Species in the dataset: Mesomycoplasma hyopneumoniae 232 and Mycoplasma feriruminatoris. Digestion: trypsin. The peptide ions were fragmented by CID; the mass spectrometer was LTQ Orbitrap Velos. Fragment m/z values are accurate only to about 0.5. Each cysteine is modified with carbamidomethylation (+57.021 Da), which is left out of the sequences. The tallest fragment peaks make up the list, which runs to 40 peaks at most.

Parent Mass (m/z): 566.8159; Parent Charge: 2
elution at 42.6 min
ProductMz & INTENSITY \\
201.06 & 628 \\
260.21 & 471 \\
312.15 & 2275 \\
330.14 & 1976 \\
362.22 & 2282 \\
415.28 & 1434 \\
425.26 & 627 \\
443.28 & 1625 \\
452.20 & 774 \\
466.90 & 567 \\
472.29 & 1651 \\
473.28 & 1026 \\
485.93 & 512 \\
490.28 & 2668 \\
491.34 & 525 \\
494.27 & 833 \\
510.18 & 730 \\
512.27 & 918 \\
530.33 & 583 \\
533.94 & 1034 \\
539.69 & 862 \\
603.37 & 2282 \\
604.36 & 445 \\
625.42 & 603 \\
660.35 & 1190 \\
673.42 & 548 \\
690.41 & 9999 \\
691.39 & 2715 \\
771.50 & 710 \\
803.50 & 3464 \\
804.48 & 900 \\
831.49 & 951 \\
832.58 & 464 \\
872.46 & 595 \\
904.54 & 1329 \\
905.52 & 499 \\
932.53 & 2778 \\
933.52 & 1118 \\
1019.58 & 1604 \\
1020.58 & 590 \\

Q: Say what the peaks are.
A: {"362.22": "y3 +SQK", "490.28": "y4 +Q", "603.37": "y5 +I", "690.41": "y6 +S", "803.50": "y7 +I", "932.53": "y8 +E", "466.90": "y8^2", "1019.58": "y9 +S", "201.06": "b2 +IS", "330.14": "b3 +E", "443.28": "b4 +I", "530.33": "b5 +S", "771.50": "b7 +IQ", "472.29": "y4-18", "673.42": "y6-17", "312.15": "b3-18", "425.26": "b4-18", "512.27": "b5-18", "625.42": "b6-18", "415.28": "a4", "491.34": "y4 M+1", "604.36": "y5 M+1", "691.39": "y6 M+1", "804.48": "y7 M+1", "933.52": "y8 M+1", "1020.58": "y9 M+1"}

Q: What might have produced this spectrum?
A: ISEISIQSQK
Chance of being right: 0.99

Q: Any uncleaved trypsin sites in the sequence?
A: Zero.

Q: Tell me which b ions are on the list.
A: b2, b3, b4, b5 and b7.

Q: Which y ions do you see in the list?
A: y3, y4, y5, y6, y7, y8 and y9.